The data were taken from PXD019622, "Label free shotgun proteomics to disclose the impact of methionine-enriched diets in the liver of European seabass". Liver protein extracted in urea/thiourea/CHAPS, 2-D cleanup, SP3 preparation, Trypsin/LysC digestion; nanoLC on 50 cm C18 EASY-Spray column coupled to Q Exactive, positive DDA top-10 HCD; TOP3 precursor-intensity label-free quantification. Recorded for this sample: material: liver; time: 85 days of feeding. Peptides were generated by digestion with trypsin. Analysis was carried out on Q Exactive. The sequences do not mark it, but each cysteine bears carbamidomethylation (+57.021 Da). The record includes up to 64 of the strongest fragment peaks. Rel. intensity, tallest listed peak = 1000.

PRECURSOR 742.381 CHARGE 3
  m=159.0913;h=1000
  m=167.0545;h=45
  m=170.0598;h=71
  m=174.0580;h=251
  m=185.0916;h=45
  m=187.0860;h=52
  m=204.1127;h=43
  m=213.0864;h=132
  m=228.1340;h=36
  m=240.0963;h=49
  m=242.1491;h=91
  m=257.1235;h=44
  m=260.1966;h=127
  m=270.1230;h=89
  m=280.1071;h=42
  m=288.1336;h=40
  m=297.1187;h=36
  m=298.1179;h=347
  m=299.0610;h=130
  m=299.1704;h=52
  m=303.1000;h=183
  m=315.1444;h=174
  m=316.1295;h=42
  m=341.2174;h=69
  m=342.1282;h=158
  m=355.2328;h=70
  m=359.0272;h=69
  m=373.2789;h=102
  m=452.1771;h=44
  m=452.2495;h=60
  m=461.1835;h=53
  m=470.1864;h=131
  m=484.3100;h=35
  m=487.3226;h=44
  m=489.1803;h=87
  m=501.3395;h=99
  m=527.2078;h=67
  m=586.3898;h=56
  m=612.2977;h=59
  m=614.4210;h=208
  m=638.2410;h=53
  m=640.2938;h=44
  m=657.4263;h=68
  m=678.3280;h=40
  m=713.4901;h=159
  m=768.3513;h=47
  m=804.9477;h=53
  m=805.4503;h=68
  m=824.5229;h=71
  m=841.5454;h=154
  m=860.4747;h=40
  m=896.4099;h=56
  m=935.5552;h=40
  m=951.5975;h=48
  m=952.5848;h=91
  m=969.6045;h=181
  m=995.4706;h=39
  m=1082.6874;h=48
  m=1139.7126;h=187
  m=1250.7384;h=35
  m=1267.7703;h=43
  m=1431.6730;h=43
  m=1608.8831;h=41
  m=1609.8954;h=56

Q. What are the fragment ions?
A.
159.0913,imm W
298.1179,internal EW-H2O
174.0580,b1
614.4210,y5
1139.7126,y10
303.1000,b2
969.6045,y8
315.1444,internal WQ
713.4901,y6
342.1282,internal PDE
841.5454,y7
213.0864,internal PD
470.1864,internal QPDE
260.1966,y2
373.2789,y3
501.3395,y4
242.1491,internal LQ
952.5848,y8-NH3
489.1803,b3
824.5229,y7-NH3
355.2328,internal LQL
341.2174,internal QVL
805.4503,y14^2 iso1
527.2078,internal PDEQG
1609.8954,y14 iso1
461.1835,a3
804.9477,y14^2
299.1704,internal QGL
1082.6874,y9
185.0916,internal PD-CO
640.2938,internal PDEQGL
257.1235,internal QQ
1267.7703,y11
316.1295,internal EW
1608.8831,y14
288.1336,internal EW-CO
860.4747,y15-NH3^2
228.1340,internal QV
1250.7384,y11-NH3
484.3100,y4-NH3

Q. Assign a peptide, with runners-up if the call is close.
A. [Acetyl]-MEWQPDEQGLQQVLQLLK
Est. probability: 0.99

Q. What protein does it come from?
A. Importin N-terminal domain-containing protein (A0A8P4KL75), residues 1 to 18; it is shared, with other genes numbering 3.